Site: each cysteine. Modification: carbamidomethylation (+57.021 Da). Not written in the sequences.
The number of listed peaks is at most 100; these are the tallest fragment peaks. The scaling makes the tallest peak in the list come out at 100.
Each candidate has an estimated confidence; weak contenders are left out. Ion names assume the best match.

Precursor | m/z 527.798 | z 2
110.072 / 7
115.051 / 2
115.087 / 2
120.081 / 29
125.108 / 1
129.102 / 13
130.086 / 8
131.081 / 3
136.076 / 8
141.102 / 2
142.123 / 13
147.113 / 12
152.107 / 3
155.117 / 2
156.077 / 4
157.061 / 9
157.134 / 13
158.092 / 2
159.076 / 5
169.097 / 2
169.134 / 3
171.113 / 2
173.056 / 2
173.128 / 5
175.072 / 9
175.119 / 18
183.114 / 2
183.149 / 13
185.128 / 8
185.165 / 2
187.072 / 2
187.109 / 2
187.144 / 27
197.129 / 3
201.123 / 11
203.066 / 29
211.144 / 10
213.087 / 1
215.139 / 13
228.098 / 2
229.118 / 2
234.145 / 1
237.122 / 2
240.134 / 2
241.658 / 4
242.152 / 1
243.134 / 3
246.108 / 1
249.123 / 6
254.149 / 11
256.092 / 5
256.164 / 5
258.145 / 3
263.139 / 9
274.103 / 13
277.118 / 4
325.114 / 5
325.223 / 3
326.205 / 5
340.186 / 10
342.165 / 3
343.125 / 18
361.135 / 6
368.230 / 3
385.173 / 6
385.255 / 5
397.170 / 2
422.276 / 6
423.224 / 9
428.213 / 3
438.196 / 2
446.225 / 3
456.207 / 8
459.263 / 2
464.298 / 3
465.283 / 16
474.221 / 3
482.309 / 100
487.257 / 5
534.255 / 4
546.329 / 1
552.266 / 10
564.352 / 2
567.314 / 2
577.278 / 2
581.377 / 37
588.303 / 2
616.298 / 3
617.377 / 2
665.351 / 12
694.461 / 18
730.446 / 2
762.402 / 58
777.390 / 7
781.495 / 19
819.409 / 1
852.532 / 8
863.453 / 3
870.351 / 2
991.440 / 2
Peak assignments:
158.092	y1-NH3
175.072	a2
175.119	y1
203.066	b2
246.108	a3
256.092	b3-H2O
274.103	b3
343.125	b4-H2O
361.135	b4
368.230	y3-NH3
385.255	y3
446.225	a5
456.207	b5-H2O
464.298	y4-H2O
465.283	y4-NH3
474.221	b5
482.309	y4
564.352	y5-NH3
581.377	y5
694.461	y6
781.495	y7
852.532	y8
Best candidate: SDASLVPPIR (near certain, 99%)
Formula: C46H79N13O15
Matched intensity: 41%
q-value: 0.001
Residues whose order the peaks leave open: S1-D2, P8-I9

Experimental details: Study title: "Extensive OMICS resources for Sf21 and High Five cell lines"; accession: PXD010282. The study's record names Spodoptera frugiperda and Trichoplusia ni. For digestion, trypsin was used. Peaks come from MaxQuant's processed lists, in which most multiply charged fragments are given as 1+.